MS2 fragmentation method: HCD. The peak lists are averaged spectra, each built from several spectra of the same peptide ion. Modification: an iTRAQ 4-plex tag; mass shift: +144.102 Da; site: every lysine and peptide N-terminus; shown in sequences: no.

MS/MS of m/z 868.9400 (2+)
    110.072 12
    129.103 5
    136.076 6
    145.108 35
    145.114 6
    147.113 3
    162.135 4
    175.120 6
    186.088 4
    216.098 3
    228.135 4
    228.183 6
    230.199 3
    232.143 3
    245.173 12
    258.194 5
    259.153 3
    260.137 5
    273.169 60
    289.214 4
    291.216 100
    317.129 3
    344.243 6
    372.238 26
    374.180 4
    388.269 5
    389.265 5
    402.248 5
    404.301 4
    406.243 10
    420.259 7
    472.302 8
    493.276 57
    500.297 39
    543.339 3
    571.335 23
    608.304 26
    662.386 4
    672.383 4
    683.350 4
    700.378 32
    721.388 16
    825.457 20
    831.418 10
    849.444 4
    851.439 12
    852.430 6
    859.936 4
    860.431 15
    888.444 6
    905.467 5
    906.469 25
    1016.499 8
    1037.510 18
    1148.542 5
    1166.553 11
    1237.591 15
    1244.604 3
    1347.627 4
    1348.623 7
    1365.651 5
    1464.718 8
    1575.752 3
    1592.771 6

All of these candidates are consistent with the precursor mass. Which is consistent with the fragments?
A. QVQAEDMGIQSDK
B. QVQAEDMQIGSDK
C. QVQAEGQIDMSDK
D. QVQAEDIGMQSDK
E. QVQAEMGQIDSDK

E, which is QVQAEMGQIDSDK. Totals of matched b and y ions: 15 for A, 15 for B, 16 for C, 15 for D and 21 for E.

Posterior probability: 99%
Annotation: 145.108: intact tag, 186.088: GQ internal, 228.135: VQ internal, 245.173: a(1), 273.169: b(1), 291.216: y(1), 317.129: MGQ internal, 344.243: a(2), 372.238: b(2), 406.243: y(2), 472.302: a(3), 493.276: y(3), 500.297: b(3), 543.339: a(4), 571.335: b(4), 608.304: y(4), 672.383: a(5), 700.378: b(5), 721.388: y(5), 831.418: b(6), 849.444: y(6), 859.936: prec-18^2+, 860.431: prec-17^2+, 888.444: b(7), 906.469: y(7), 1016.499: b(8), 1037.510: y(8), 1148.542: y(9)-18, 1166.553: y(9), 1237.591: y(10), 1244.604: b(10), 1347.627: y(11)-18, 1348.623: y(11)-17, 1365.651: y(11), 1464.718: y(12)